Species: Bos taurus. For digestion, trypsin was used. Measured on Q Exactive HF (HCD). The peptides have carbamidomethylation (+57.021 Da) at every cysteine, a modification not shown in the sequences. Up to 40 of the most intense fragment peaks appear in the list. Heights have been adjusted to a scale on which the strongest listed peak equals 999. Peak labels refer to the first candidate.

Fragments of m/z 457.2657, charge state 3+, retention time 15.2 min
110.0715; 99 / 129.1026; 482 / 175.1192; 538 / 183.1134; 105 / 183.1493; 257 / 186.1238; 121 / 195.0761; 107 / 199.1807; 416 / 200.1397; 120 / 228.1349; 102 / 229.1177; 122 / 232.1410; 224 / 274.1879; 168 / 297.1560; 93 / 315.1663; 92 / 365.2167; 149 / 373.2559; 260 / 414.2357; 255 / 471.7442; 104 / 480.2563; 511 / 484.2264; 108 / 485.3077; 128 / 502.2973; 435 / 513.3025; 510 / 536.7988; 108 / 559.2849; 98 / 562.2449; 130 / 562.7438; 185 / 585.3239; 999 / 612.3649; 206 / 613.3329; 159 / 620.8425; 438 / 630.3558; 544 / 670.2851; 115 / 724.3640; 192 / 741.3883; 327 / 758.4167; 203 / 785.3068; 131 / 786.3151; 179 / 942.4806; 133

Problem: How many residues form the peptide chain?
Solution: The peptide is 12 residues long.

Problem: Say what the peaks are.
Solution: 175.1192: y1 | 274.1879: y2 | 373.2559: y3 | 502.2973: y4 | 630.3558: y5 | 758.4167: y6 | 186.1238: b2 | 315.1663: b3 | 414.2357: b4 | 513.3025: b5 | 612.3649: b6 | 613.3329: y5-NH3 | 741.3883: y6-NH3 | 297.1560: b3-H2O | 485.3077: a5 | 200.1397: internal VQ-CO | 228.1349: internal VQ | 229.1177: internal EV

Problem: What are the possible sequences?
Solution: GKEVVVQQEVVR, probability 0.99

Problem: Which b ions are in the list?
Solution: b2, b3, b4, b5 and b6.

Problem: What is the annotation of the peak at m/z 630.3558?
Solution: The peak at m/z 630.3558 is the ion y5, which here means the last 5 residues (QEVVR), charge 1+.

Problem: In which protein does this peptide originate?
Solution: Periplakin (PPL, F1N2K8), residues 1458 to 1469.